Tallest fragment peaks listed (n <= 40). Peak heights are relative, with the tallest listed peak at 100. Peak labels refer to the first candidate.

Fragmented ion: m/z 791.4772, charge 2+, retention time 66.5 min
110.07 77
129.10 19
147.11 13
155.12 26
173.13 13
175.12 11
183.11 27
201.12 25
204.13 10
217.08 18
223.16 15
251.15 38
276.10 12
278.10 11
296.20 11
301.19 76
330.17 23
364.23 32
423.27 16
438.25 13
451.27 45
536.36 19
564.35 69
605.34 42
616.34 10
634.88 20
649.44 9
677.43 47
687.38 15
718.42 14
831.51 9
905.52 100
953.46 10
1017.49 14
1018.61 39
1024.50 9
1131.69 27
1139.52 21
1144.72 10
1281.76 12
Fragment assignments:
147.11: y1
204.13: y2
301.19: y3
438.25: y4
905.52: y9
1018.61: y10
1131.69: y11
634.88: y12^2+
201.12: b2
451.27: b4
564.35: b5
677.43: b6
1144.72: b11
1281.76: b12
718.42: b14^2+
129.10: y1-H2O
183.11: b2-H2O
296.20: b3-H2O
173.13: a2
423.27: a4
536.36: a5
649.44: a6
223.16: int. LH-CO
251.15: int. LH
364.23: int. LHL
605.34: int. PSGILH
110.07: Imm-H
Rank 1: TVLHLIPSGILHPGK 99%
PTMs: none; Theoretical neutral mass: 1580.9402 Da; Bond coverage: 9 of 14; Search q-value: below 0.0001; Source protein: Adenylosuccinate synthetase (purA, Q1D936); Organism: Myxococcus xanthus; Order taken from the database: T1-V2, P7-L11

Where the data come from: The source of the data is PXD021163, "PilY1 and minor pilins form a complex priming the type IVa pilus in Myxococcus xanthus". The sample was taken from Myxococcus xanthus DK 1622. The proteins had been digested by trypsin. Acquisition instrument: Q Exactive.